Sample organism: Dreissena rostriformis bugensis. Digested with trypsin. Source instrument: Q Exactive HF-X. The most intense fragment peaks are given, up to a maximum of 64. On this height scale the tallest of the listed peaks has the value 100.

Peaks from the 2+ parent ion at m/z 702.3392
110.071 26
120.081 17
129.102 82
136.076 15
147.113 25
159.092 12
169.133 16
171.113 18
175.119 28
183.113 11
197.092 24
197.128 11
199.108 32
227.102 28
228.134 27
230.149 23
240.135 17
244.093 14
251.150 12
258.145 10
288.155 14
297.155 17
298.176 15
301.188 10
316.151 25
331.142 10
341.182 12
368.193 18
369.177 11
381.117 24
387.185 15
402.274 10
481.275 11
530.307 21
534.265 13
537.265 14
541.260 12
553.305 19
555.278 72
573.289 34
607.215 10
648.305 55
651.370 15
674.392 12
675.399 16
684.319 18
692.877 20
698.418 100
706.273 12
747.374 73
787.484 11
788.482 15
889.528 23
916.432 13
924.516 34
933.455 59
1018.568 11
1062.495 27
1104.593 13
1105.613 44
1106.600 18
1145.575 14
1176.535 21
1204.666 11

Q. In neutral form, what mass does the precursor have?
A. 1402.664 Da, which is the difference m/z − 1.00728 multiplied by 2.

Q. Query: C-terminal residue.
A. Arginine, R.

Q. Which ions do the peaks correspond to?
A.
- 175.119: y1 +R
- 534.265: y5
- 648.305: y6 +N
- 747.374: y7 +V
- 933.455: y8 +W
- 1062.495: y9 +E
- 1176.535: y10 +N
- 228.134: b2 +IN
- 916.432: y8-NH3
- 159.092: immonium W

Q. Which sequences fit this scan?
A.
#1 INNEWVNSQSGR: 99%

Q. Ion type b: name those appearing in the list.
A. b2.

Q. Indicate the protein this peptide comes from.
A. Omega-crystallin (DPMN_137936, A0A9D4G6D6, Dreissena polymorpha), residues 17 to 28.

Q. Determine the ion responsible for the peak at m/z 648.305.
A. m/z 648.305 corresponds to y6, i.e. the last 6 residues (NSQSGR), charge 1+.